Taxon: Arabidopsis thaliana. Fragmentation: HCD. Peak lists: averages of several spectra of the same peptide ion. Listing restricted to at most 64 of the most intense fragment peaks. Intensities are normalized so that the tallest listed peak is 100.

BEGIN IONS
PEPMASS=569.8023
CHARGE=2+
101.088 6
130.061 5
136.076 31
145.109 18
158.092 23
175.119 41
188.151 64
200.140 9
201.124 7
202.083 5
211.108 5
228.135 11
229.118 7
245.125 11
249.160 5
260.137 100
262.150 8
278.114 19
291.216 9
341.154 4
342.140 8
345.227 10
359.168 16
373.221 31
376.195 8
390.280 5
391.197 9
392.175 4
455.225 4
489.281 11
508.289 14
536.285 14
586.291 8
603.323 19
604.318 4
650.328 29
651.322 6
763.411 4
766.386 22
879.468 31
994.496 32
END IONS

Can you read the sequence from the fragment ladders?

The precursor is at m/z 569.8023, its charge is 2+, and its neutral mass is 1137.590 Da.

Series: y; read from: C-terminus; start: water plus a proton (19.018):
y1 175.119: +156.101 = R
y2 262.150: +87.031 = S
y3 376.195: +114.045 = N
y4 489.281: +113.086 = L/I
y5 603.323: +114.042 = N
y6 766.386: +163.063 = Y
y7 879.468: +113.082 = L/I
From the final y ion to the whole peptide (MH+): 259.13 = D with the terminal +144.10

The b ions, taken from the N-terminus, build up from a proton (1.007):
b1 260.137: +259.130 = D with the terminal +144.10
b2 373.221: +113.084 = L/I
b3 536.285: +163.064 = Y
b4 650.328: +114.043 = N
b5 763.411: +113.083 = L/I
Last b ion to MH+ minus water: 357.18 = a gap, not read here

The peptide assignment is [iTRAQ4plex]-DLYNLNSR, for which the calculated mass is 1137.590 Da. The mass differences alone cannot distinguish L from I.

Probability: 0.99
Fragment matches: 175.12 (y1); 262.15 (y2); 376.20 (y3); 489.28 (y4); 603.32 (y5); 766.39 (y6); 879.47 (y7); 260.14 (b1); 373.22 (b2); 536.29 (b3); 650.33 (b4); 763.41 (b5); 158.09 (y1-NH3); 245.13 (y2-NH3); 359.17 (y3-NH3); 586.29 (y5-NH3); 345.23 (a2); 508.29 (a3); 200.14 (internal-NL-CO); 202.08 (internal-NS); 228.14 (internal-NL); 278.11 (internal-YN); 391.20 (internal-LYN); 136.08 (imm. Y); 145.11 (tag ion); 604.32 (y5 isotope); 651.32 (b4 isotope)